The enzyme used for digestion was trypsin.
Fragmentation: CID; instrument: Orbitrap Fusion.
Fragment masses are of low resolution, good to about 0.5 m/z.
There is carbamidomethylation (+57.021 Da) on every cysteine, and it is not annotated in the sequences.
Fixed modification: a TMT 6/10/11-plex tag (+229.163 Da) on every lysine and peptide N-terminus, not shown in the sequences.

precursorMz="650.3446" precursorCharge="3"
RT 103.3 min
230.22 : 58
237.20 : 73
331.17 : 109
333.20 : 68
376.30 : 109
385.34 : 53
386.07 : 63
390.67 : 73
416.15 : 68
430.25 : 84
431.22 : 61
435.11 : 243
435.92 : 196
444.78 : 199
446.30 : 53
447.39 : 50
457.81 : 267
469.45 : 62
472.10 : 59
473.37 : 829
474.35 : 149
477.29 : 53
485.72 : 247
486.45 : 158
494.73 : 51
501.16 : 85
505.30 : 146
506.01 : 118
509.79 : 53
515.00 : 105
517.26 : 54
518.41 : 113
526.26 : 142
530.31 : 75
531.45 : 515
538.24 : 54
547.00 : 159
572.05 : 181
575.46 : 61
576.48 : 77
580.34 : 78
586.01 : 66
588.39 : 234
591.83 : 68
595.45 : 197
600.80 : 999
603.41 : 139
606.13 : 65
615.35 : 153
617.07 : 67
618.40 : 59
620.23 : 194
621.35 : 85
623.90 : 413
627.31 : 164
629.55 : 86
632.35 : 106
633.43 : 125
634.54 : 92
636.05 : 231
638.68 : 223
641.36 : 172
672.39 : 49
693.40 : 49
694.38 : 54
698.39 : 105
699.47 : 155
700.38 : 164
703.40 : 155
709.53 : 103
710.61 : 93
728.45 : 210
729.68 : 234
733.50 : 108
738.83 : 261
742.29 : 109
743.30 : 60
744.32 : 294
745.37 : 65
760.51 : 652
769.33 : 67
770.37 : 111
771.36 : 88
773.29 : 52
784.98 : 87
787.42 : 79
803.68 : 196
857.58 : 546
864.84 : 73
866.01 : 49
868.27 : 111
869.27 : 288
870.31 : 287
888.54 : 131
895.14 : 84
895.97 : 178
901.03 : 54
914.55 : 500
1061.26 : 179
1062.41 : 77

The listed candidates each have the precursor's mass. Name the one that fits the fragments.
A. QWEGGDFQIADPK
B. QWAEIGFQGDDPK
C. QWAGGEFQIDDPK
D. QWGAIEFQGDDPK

The answer is B. Matched b and y ions by option: 8 for A, 16 for B, 8 for C and 13 for D.

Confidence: secure, 99%
Peak identities: y1 376.30, y2 473.37, y2++ 237.20, y3 588.39, y4 703.40, y5 760.51, y6 888.54, y6++ 444.78, y7++ 518.41, y8++ 547.00, y9++ 603.41, b3 615.35, b5 857.58, b6 914.55, b6++ 457.81, b7++ 531.45, b8++ 595.45, b9++ 623.90, b11++ 738.83, b10-H2O++ 672.39, y2 isotope 474.35